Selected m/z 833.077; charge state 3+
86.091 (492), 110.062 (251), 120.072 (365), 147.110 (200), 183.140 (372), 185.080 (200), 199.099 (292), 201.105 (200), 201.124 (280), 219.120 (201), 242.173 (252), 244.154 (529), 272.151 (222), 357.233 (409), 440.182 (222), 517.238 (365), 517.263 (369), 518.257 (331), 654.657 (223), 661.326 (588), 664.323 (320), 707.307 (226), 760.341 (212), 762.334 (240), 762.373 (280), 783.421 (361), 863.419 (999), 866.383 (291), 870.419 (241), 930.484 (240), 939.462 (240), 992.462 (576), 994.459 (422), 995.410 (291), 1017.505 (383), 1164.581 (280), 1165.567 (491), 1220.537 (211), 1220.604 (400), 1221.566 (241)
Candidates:
* TPLKDEVFSFIDLETTGSC(cam)PIK (confidence 0.45)
* TPLKDEVFSFIDLETTGSC(cam)PLK (confidence 0.45)
Precursor neutral mass: 2496.209 Da
Labelled peaks (first sequence):
147.110 y1
661.326 y6
762.373 y7
783.421 b7
863.419 y8
930.484 b8
992.462 y9
1017.505 b9
1164.581 b10

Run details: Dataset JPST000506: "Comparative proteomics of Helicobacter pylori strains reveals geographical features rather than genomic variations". The sample: organism: Helicobacter pylori. Proteins were digested with trypsin.